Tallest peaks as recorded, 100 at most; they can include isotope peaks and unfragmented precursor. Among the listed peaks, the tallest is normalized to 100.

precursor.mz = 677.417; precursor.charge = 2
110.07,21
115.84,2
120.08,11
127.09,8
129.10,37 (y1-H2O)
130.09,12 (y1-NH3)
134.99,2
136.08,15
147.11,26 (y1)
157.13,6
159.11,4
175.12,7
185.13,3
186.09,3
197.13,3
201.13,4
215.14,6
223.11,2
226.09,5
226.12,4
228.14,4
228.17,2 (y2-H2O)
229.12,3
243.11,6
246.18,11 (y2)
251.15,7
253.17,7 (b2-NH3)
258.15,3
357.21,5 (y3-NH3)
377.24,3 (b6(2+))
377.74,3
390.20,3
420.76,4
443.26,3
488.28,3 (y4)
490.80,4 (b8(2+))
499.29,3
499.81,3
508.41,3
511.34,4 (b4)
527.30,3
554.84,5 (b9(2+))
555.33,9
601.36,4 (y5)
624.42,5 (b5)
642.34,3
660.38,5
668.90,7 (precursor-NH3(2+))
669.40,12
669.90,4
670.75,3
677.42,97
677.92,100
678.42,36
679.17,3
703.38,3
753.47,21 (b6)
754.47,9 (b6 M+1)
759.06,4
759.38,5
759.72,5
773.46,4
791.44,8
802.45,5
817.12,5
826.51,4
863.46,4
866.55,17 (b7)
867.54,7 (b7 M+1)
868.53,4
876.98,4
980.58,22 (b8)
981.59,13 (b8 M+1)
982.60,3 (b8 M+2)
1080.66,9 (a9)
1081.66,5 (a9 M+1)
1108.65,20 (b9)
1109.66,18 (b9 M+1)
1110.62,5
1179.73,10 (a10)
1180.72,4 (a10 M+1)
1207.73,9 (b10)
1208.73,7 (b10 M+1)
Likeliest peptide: LRIQLELNQVK
Confidence: 0.99
PTMs: none | Elemental formula: C60H108N18O17 | Intensity explained: 39% | Cleavages seen: 7 of 10 | Neutral mass: 1352.819 Da

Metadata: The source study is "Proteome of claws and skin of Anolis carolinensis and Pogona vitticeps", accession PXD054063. The study covers Anolis carolinensis and Pogona vitticeps. Sample details: material: back skin. Proteins were proteolysed with trypsin. Spectra from Orbitrap Exploris 480, fragmentation method HCD.